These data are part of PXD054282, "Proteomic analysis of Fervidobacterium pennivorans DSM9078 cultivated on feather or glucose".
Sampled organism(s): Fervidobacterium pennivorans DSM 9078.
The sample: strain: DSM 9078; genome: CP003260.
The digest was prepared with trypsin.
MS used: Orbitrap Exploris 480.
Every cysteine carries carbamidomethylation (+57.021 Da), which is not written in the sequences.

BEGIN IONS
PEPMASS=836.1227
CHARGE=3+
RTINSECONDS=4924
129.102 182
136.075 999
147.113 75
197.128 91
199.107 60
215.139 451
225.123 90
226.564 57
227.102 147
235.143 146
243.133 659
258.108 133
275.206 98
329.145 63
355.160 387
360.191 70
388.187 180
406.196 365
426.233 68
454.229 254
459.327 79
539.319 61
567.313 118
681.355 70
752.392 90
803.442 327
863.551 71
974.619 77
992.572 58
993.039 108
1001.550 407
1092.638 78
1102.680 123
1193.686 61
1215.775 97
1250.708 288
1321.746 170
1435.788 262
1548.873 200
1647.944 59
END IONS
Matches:
1) ELYVPEQVLNAGTTQYQLALKK (very high, 99%)
Modified residues: none
Molecular formula: C114H184N28O35
Calculated mass: 2505.3479 Da
Mass error: -0.6 ppm
Intensity explained: 83%
Bond coverage: 13 of 21
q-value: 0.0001
Precursor neutral mass: 2505.346 Da
Ions assigned: 136.075: immonium Y, 243.133: b2, 215.139: a2, 1001.550: y18++, 355.160: PEQ internal, 406.196: b3, 1250.708: y11, 1435.788: y13, 454.229: VPEQ internal, 1548.873: y14, 129.102: y1-H2O, 388.187: b3-H2O, 1321.746: y12, 227.102: PE internal, 258.108: EQ internal, 567.313: PEQVL internal, 993.039: y18-NH3++, 275.206: y2, 197.128: VP internal, 225.123: b2-H2O, 459.327: y4, 1092.638: y9, 147.113: y1, 681.355: PEQVLN internal, 360.191: YVP internal, 1193.686: y10, 199.107: PE-CO internal, 1647.944: y15